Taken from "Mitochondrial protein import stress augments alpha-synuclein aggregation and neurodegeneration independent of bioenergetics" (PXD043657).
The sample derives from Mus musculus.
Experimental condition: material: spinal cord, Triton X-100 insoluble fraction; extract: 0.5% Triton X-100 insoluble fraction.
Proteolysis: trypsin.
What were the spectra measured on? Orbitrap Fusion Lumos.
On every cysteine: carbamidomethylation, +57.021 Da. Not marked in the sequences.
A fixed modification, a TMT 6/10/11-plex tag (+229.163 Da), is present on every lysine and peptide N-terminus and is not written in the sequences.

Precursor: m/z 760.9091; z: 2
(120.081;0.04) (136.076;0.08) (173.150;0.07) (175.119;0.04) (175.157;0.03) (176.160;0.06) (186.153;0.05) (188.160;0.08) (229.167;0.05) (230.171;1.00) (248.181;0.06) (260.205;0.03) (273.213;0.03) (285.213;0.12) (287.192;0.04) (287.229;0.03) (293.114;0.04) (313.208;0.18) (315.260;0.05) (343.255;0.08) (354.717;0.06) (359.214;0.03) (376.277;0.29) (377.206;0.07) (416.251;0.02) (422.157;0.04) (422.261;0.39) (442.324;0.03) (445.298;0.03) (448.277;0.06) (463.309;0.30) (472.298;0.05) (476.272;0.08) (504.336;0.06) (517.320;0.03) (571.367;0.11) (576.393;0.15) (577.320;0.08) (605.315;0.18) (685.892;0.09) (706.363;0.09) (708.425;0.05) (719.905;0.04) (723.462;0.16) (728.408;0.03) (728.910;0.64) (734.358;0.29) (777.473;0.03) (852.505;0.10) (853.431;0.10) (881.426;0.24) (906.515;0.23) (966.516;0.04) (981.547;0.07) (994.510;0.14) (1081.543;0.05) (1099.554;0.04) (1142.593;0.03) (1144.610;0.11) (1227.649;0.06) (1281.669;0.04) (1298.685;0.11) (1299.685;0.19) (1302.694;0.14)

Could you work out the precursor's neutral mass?
Subtract 1.00728 from the m/z and multiply the result by 2: 1519.804 Da.

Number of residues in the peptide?
Its length is 8 residues.

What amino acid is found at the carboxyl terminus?
Residue: lysine (K).

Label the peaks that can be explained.
y1 376.28, y2 463.31, y3 576.39, y4 723.46, y5 852.51, y6 981.55, y7 1144.61, b1 377.21, y2-18 445.30, b2-64 476.27, b3-64 605.32, b4-64 734.36, b5-64 881.43, b6-64 994.51, b7-64 1081.54, p-64^2 728.91, immonium F 120.08, immonium Y 136.08, cleaved tag 230.17

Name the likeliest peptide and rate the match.
M[+15.9949]YEEFLSK
Confidence in the match: 99%
Alternative assignments: none found

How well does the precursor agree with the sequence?
Calculated m/z 760.9072 implies an error of +2.5 ppm.